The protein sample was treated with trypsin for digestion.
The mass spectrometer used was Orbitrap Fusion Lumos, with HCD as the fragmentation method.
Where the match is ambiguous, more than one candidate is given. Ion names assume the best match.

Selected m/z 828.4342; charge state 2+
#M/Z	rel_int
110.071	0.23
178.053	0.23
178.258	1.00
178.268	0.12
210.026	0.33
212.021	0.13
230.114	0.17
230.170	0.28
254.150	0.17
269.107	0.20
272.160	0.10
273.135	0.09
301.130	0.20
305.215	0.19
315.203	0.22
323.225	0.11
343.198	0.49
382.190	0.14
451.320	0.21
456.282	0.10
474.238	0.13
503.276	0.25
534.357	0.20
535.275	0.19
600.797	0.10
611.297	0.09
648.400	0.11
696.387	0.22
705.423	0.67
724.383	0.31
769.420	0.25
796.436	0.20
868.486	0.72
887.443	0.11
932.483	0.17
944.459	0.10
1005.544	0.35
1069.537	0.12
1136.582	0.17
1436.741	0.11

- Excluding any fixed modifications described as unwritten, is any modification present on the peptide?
  Yep: oxidation on M11 and a TMTpro tag on K12.

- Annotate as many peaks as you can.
  110.071: Imm-H; 230.114: int. TGA; 254.150: b3-H2O; 272.160: b3; 305.215: tag ion; 315.203: a4; 343.198: b4; 382.190: int. IMH; 451.320: y1; 456.282: b5; 503.276: y6-CH4SO++; 534.357: y2-CH4SO; 535.275: y6++; 600.797: y7++; 648.400: y3-CH4SO; 696.387: a7; 705.423: y4-CH4SO; 724.383: b7; 769.420: y4; 796.436: prec-CH4SO++; 868.486: y5-CH4SO; 887.443: b8; 932.483: y5; 944.459: b9; 1005.544: y6-CH4SO; 1069.537: y6; 1136.582: y7-CH4SO

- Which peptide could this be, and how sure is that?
  LTGAIMHYGNM(ox)K(tmtpro)
Probability correct: 99%